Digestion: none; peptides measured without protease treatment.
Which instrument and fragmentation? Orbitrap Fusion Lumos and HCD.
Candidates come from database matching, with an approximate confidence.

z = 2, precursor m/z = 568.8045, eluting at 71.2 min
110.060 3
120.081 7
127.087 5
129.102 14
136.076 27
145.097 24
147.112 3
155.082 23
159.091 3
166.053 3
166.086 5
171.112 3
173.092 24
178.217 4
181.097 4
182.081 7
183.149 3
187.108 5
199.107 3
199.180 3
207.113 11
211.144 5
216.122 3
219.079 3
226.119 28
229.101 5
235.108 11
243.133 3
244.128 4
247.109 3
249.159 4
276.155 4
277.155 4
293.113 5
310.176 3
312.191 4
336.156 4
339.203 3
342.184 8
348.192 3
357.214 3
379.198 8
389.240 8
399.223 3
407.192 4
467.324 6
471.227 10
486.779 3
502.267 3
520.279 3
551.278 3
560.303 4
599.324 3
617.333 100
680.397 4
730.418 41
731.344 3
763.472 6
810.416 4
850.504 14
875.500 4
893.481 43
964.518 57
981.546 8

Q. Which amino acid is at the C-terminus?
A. Lysine, K.

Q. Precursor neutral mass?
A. Applying (m/z − 1.00728) × 2 yields 1135.594 Da.

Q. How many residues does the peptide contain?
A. The peptide has 10 residues.

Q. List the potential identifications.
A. ATAYLPMLEK
P(correct): 0.99

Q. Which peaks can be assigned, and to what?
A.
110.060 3 ?
120.081 7 ?
127.087 5 ?
129.102 14 y1-H2O
136.076 27 immonium Y
145.097 24 a2
147.112 3 y1
155.082 23 b2-H2O
159.091 3 ?
166.053 3 ?
166.086 5 ?
171.112 3 ?
173.092 24 b2
178.217 4 ?
181.097 4 ?
182.081 7 ?
183.149 3 LP-CO internal
187.108 5 ?
199.107 3 ?
199.180 3 ?
207.113 11 AY-CO internal
211.144 5 LP internal
216.122 3 ?
219.079 3 ?
226.119 28 b3-H2O
229.101 5 PM internal
235.108 11 AY internal
243.133 3 LE internal
244.128 4 b3
247.109 3 ?
249.159 4 YL-CO internal
276.155 4 y2
277.155 4 YL internal
293.113 5 ?
310.176 3 ?
312.191 4 ?
336.156 4 TAY internal
339.203 3 ?
342.184 8 LPM internal
348.192 3 AYL internal
357.214 3 ?
379.198 8 a4
389.240 8 y3
399.223 3 ?
407.192 4 b4
467.324 6 ?
471.227 10 PMLE internal
486.779 3 ?
502.267 3 b5-H2O
520.279 3 b5
551.278 3 ?
560.303 4 ?
599.324 3 b6-H2O
617.333 100 b6
680.397 4 ?
730.418 41 y6
731.344 3 ?
763.472 6 ?
810.416 4 ?
850.504 14 ?
875.500 4 ?
893.481 43 y7
964.518 57 y8
981.546 8 ?

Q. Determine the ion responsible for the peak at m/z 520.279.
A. m/z 520.279 = b5; the first 5 residues (ATAYL), charge 1+.

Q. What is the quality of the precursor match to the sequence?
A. Computed m/z 568.8046, giving -0.3 ppm error.

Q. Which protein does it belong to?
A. Class E basic helix-loop-helix protein 40 (BHLHE40, O14503), residues 332 to 341.